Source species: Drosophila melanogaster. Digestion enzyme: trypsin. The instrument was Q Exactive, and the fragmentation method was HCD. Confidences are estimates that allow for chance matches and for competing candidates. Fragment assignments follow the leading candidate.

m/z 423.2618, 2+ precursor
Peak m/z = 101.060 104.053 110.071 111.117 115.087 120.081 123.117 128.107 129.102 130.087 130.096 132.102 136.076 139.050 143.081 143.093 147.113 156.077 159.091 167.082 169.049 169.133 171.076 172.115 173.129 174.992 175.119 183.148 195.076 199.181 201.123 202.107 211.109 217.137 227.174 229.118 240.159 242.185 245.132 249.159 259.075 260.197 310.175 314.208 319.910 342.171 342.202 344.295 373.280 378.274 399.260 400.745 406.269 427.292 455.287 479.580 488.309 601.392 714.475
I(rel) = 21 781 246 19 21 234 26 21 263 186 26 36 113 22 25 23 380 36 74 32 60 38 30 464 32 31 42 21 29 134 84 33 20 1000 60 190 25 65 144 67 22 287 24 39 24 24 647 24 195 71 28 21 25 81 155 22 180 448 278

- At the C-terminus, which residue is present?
  Lysine, i.e. K.

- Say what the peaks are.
  104.053: imm. M
129.102: y1-H2O+
130.087: y1-NH3+
147.113: y1+
199.181: int LL-CO
201.123: int LD-CO
217.137: a2+
227.174: int LL
229.118: int LD
242.185: y2-H2O+
245.132: b2+
260.197: y2+
342.202: int LLD
373.280: y3+
455.287: int LLDL
488.309: y4+
601.392: y5+
714.475: y6+

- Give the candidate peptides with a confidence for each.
  MLLDLLK
Probability correct: 98%
Not ruled out: none in contention

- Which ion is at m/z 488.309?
  m/z 488.309 represents y4+, namely the last 4 residues (DLLK), charge 1+.

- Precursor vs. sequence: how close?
  Calculated m/z: 423.2619; error: -0.2 ppm.

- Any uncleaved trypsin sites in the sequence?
  The peptide contains none.